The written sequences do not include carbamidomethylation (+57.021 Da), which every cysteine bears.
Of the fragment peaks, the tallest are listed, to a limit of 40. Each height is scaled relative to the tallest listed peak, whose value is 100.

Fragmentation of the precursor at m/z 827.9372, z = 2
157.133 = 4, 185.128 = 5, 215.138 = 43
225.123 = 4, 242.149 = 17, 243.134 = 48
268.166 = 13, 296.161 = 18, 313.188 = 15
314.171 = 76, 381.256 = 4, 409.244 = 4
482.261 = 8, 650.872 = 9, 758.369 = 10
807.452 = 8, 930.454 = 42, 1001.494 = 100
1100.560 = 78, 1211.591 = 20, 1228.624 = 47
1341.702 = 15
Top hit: ELALQVATAFETYAK 0.99
Molecular formula: C76H119N17O24
Calculated mass: 1653.8614 Da
Mass error: -0.9 ppm
Matched intensity: 94%
Observed mass: 1653.860 Da
Order taken from the database: E1-L2, T8-A9, F10-E11, T12-K15
Fragment assignments:
157.133 = 4 [LA-CO internal], 185.128 = 5 [LA internal], 215.138 = 43 [a2]
225.123 = 4 [b2-H2O], 242.149 = 17 [LQ internal], 243.134 = 48 [b2]
268.166 = 13 [?], 296.161 = 18 [b3-H2O], 313.188 = 15 [ALQ internal]
314.171 = 76 [b3], 381.256 = 4 [?], 409.244 = 4 [b4-H2O]
482.261 = 8 [y4], 650.872 = 9 [?], 758.369 = 10 [y6]
807.452 = 8 [?], 930.454 = 42 [y8], 1001.494 = 100 [y9]
1100.560 = 78 [y10], 1211.591 = 20 [y11-NH3], 1228.624 = 47 [y11]
1341.702 = 15 [y12]

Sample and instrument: Material from Pseudomonas putida KT2440 was analysed. Experimental condition: strain: PaW85 (KT2440 isogenic); material: whole cells; genotype: truA deletion; medium: M9 glucose + casamino acids; time: mid-log phase. Enzyme used for proteolysis: trypsin. Mass spectrometer used: LTQ Orbitrap XL.